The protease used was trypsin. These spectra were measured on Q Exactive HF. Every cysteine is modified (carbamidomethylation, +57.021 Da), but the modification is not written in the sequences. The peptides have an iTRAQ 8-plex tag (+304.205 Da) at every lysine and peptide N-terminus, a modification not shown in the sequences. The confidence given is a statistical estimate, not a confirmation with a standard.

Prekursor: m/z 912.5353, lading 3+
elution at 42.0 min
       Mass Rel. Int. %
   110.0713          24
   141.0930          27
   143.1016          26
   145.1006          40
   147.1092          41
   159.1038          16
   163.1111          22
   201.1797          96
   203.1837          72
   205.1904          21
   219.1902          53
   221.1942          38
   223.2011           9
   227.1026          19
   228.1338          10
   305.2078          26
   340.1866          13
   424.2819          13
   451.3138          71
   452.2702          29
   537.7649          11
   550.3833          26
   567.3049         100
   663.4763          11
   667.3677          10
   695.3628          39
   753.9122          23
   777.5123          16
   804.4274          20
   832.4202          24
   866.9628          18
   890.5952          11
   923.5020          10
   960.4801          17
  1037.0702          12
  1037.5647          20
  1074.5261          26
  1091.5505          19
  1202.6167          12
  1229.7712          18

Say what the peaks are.
H immonium 110.0713, internal PE 227.1026, internal LN 228.1338, internal PEI 340.1866, a1 424.2819, y1 451.3138, b6++ 537.7649, y2 550.3833, b2 567.3049, y3 663.4763, a3 667.3677, b3 695.3628, b7++ 753.9122, y4 777.5123, a4 804.4274, b4 832.4202, b9++ 866.9628, y5 890.5952, b10++ 923.5020, b5 960.4801, b12++ 1037.0702, b12++ 13C 1037.5647, b6 1074.5261, y8 1229.7712

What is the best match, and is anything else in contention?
{"FDQHQNKPEILNLVK": "99%"}

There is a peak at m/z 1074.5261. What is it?
The ion at m/z 1074.5261 is b6, corresponding to the first 6 residues (FDQHQN), charge 1+.

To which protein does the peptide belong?
Collagen alpha-3(VI) chain (A0A8C2RV80), residues 889 to 903 (shared; other genes: 9).

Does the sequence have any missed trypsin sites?
Zero.